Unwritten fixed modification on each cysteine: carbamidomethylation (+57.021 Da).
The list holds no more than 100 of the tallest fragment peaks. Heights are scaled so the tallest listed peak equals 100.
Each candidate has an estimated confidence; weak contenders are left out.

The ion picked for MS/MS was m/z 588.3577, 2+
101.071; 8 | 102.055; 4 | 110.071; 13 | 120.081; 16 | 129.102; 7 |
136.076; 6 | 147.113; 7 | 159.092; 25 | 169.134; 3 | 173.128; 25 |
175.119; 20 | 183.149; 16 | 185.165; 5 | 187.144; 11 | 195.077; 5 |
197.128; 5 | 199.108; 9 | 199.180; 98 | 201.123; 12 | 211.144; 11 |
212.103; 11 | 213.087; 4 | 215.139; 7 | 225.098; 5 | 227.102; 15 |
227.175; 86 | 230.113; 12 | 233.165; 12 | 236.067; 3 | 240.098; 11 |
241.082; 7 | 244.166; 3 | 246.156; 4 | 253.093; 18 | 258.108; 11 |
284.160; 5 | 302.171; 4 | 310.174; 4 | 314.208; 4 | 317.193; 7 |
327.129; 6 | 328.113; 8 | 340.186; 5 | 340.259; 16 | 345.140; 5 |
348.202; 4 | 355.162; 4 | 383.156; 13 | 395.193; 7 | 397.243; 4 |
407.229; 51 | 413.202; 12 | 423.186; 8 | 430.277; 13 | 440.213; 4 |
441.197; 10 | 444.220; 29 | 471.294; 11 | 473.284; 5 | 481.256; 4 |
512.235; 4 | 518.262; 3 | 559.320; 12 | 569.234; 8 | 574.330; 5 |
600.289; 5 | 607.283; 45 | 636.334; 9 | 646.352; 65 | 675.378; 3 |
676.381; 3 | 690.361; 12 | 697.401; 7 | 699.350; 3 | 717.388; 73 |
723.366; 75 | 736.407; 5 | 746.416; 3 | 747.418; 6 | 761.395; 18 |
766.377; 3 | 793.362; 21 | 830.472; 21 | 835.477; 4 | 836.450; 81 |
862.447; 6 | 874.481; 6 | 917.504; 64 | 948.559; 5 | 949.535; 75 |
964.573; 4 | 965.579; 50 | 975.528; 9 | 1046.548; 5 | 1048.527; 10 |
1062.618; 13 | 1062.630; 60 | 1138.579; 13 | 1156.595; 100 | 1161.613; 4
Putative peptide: LLIISTQPYK [confident, 99%]
Mass error: +4.0 ppm
Bond coverage: 8 of 9
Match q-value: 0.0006
Observed mass: 1174.701 Da
Stretches of unproven order: T6-Q7
Explained peaks: 147.113 -> y1+, 310.174 -> y2+, 407.229 -> y3+, 636.334 -> y5+, 723.366 -> y6+, 836.450 -> y7+, 949.535 -> y8+, 1062.618 -> y9+, 227.175 -> b2+, 340.259 -> b3+, 129.102 -> y1-H2O+, 518.262 -> y4-NH3+, 199.180 -> a2+, 284.160 -> int. IST-H2O, 302.171 -> int. IST, 314.208 -> int. IIS, 101.071 -> imm Q, 136.076 -> imm Y

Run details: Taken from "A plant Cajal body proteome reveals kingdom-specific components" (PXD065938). The material is from Nicotiana benthamiana. The sample: material: leaf nuclear fractions and isolated Cajal bodies; extract: fluorescence-activated sorted nuclei and particles, crosslink reversed; method: label-free, Orbitrap Exploris 480, top20 HCD; pooled peak list. The digesting enzyme was trypsin. Charge deconvolution was applied to those fragments whose charge was readable.